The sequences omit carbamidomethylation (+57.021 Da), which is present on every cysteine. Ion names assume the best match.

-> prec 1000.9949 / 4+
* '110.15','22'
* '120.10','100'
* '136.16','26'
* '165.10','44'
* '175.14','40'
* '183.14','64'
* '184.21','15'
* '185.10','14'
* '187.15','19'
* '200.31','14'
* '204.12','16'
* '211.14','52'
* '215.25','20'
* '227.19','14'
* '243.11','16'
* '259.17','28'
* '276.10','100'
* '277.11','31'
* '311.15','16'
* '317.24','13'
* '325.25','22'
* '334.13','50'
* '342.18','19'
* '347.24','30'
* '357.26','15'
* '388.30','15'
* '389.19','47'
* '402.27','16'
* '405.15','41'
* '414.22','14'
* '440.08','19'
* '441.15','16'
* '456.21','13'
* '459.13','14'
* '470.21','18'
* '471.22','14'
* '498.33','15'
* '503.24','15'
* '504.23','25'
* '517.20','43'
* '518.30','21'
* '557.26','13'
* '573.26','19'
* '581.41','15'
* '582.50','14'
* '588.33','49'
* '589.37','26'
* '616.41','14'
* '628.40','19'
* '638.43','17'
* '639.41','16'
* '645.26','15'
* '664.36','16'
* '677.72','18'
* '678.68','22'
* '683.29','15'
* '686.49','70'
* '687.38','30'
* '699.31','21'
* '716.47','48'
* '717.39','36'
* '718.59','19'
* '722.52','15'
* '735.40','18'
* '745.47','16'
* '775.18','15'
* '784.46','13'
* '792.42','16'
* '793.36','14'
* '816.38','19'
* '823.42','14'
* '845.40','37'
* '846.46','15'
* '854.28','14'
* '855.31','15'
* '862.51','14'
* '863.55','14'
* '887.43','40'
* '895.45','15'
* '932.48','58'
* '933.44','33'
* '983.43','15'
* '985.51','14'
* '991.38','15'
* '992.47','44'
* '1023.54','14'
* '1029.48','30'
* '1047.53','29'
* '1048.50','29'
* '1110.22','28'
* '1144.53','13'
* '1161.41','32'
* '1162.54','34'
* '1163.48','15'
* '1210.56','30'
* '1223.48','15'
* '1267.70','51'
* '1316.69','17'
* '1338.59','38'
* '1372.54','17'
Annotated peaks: 120.10: imm F, 276.10: y2 or b2, 686.49: y12²⁺, 932.48: y8, 588.33: y5, 716.47: y6, 389.19: y3, 517.20: y4, 175.14: y1, 845.40: y7, 1162.54: b31³⁺, 933.44: y8 13C, 1161.41: y10, 1029.48: y9-H2O, 347.24: b3, 1047.53: y9, 136.16: imm Y, 504.23: a5, 110.15: imm H, 699.31: y6-NH3, 581.41: y10²⁺, 846.46: y7 13C, 645.26: b6, 1144.53: y10-NH3
Interpretation: FQAANLQVHNIYAEYVHFADLNAPLNDSEQAQLTR [highly likely]
Modifications: none
Monoisotopic mass: 3999.9504 Da
Precursor mass error: +0.0 ppm
Cleavages seen: 12 of 34
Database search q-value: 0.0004
Measured neutral mass: 3999.950 Da
Order not shown by the fragments: F1-A3, A4-L6, Q7-A23, P24-L25, L33-T34

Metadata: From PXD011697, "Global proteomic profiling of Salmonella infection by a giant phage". Source species: Salmonella phage SPN3US. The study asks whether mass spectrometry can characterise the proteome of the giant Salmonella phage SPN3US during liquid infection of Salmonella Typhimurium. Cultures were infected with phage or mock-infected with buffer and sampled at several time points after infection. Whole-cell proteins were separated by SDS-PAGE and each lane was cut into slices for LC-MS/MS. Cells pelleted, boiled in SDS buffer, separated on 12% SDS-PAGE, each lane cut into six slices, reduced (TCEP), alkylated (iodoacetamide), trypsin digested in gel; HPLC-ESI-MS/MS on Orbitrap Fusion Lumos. Recorded for this sample: material: cells; medium: M9CA medium with glucose. The sample was digested using trypsin. Instrument used: Orbitrap Fusion Lumos. The fragment scans are low resolution (about ±0.5 m/z).